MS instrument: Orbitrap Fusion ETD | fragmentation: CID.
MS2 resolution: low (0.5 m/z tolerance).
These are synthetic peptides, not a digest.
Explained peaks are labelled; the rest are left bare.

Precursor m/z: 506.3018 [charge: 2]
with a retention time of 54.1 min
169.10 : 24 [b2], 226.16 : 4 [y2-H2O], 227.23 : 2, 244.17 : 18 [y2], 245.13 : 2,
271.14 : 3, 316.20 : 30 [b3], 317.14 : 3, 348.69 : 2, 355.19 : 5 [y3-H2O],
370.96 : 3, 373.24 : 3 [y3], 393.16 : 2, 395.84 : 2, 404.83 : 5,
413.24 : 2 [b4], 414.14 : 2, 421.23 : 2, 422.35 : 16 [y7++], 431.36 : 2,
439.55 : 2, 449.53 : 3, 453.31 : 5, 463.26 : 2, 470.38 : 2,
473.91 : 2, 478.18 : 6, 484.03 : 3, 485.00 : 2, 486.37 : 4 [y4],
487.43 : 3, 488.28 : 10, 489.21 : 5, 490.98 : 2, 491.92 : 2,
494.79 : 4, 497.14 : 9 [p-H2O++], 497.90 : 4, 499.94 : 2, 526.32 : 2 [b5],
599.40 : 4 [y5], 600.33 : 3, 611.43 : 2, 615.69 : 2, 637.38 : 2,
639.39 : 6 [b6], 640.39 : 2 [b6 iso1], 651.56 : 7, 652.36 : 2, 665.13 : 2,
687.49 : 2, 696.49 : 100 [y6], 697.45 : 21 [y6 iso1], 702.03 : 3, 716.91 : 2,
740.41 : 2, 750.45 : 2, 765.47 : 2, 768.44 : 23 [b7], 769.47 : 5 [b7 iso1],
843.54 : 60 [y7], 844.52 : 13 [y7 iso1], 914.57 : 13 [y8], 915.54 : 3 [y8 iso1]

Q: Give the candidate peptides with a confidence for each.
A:
1. PAFPLLEPK | 0.99

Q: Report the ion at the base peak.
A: At m/z 696.49: y6, corresponding to the last 6 residues (PLLEPK), charge 1+.

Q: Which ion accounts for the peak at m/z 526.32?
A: mz=526.32; ion=b5; description=the first 5 residues (PAFPL), charge 1+

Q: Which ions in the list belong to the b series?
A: b2, b3, b4, b5, b6 and b7.

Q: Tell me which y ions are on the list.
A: y2, y3, y4, y5, y6, y7 and y8.